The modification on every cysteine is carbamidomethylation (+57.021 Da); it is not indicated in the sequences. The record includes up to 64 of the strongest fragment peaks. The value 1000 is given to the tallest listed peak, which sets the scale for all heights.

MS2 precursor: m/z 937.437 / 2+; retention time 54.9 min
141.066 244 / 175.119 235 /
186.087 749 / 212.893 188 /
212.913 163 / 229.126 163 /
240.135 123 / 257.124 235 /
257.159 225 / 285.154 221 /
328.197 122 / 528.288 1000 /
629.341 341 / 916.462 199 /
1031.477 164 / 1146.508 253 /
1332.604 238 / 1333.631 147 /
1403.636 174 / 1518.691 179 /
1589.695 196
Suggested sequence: GGAVADASVDDTWTPQQR (99%)
PTMs: none
Formula: C78H120N24O30
Theoretical neutral mass: 1872.8602 Da
Bond coverage: 11 of 17
Residues the ladder does not order: G1-A3, S8-V9, T12-W13, P15-Q17
Ion assignments:
175.119 → y1
186.087 → b3
229.126 → internal QQ-CO
257.124 → internal QQ
257.159 → a4
285.154 → b4
528.288 → y4
629.341 → y5
916.462 → y7
1031.477 → y8
1146.508 → y9
1332.604 → y11
1403.636 → y12
1518.691 → y13
1589.695 → y14

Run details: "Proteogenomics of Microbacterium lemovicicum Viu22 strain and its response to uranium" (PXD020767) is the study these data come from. This one is from Microbacterium sp. LEw-1055. Conditions of this sample: strain: Viu22. The proteins underwent trypsin digestion. Instrument = Q Exactive HF.